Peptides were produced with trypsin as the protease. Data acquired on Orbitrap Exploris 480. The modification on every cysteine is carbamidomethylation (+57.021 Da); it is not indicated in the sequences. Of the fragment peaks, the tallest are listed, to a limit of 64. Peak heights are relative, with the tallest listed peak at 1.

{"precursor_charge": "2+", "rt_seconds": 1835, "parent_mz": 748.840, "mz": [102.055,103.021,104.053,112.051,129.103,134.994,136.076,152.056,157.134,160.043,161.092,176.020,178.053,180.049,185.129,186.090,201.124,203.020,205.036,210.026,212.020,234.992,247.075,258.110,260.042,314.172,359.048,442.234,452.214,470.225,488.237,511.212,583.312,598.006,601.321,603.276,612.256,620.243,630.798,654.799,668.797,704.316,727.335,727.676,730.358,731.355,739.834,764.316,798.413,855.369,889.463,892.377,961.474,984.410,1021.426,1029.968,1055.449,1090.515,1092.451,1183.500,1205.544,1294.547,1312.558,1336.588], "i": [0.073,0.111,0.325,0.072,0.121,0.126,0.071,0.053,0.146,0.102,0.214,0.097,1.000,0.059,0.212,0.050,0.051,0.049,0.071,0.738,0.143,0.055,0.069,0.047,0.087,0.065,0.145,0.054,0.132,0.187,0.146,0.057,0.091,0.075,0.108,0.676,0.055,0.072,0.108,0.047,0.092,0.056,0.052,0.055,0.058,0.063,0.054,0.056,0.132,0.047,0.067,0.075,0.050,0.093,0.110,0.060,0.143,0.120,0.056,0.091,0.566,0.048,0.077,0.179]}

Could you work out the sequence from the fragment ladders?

The precursor m/z of 748.840 at charge 2+ translates to a neutral mass of 1495.665 Da.

y series, C-terminal end first, starting from the mass of water plus a proton (19.018):
y2 161.092: +142.074 = tentatively A + A
y 855.369: +694.277 = an unresolved gap
y 984.410: +129.041 = E
y 1055.449: +71.039 = A
y 1183.500: +128.051 = Q
y 1312.558: +129.058 = E
From the last y ion up to MH+: 184.11 = a gap (could be A + L/I, in either order)

Stepping through the b ions from the N-terminus, beginning from a proton (1.007):
b2 185.129: +184.122 = a gap (could be A + L/I, in either order)
b3 314.172: +129.043 = E
b4 442.234: +128.062 = Q
b 798.413: +356.179 = an unresolved gap
b 961.474: +163.061 = Y
b 1090.515: +129.041 = E
b 1205.544: +115.029 = D
b 1336.588: +131.044 = M
MH+ minus water minus the last b ion: 142.07 = tentatively A + A

b 798.413 plus y 855.369 differs from the neutral mass plus two protons by 156.10 = R

From these steps alone: (184.122 Da)EQAERYEDM(142.074 Da).

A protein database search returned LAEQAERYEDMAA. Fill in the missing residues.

184.122: LA, 184.121 by calculation
142.074: AA, 142.074 by calculation
Calculated mass 1495.661 Da; observed 1495.665 Da.

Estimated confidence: 99%
Identified fragments: 102.055 immonium E | 104.053 immonium M | 136.076 immonium Y | 157.134 a2+ | 161.092 y2+ | 185.129 b2+ | 247.075 internal-DM | 258.110 internal-EQ | 314.172 b3+ | 442.234 b4+ | 603.276 b10++ | 668.797 b11++ | 704.316 b12++ | 739.834 parent-H2O++ | 798.413 b7+ | 855.369 y7+ | 961.474 b8+ | 984.410 y8+ | 1055.449 y9+ | 1090.515 b9+ | 1183.500 y10+ | 1205.544 b10+ | 1294.547 y11-H2O+ | 1312.558 y11+ | 1336.588 b11+